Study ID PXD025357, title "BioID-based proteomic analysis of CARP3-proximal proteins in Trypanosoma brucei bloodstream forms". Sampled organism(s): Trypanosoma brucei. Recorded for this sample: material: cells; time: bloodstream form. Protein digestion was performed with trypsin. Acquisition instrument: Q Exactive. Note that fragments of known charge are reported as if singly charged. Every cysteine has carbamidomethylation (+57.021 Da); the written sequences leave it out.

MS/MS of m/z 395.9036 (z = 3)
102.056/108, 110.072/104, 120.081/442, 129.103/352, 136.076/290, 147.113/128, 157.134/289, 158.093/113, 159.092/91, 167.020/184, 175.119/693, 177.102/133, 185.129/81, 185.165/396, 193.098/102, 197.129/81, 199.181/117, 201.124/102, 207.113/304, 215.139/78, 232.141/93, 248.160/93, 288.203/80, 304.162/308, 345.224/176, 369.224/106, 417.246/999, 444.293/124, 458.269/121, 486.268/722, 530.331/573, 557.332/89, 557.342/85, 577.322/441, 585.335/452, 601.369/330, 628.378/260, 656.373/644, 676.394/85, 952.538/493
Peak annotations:
- y3, 417.246
- b4, 486.268
- y1, 175.119
- b6, 656.373
- y4, 530.331
- b5, 585.335
- y5, 601.369
- y2, 304.162
- internal-AI-CO, 157.134
- a6, 628.378
- y1-NH3, 158.093
- Imm-E, 102.056
- a5, 557.342
- internal-AI, 185.129
Candidates, best first:
- LRSEVAILER: very high, 99%
Modified residues: none
Chemical formula: C51H92N16O16
Precursor mass error: +1.1 ppm
Intensity explained: 54%
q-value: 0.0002
Species: Trypanosoma brucei
Residues the ladder does not order: L1-E4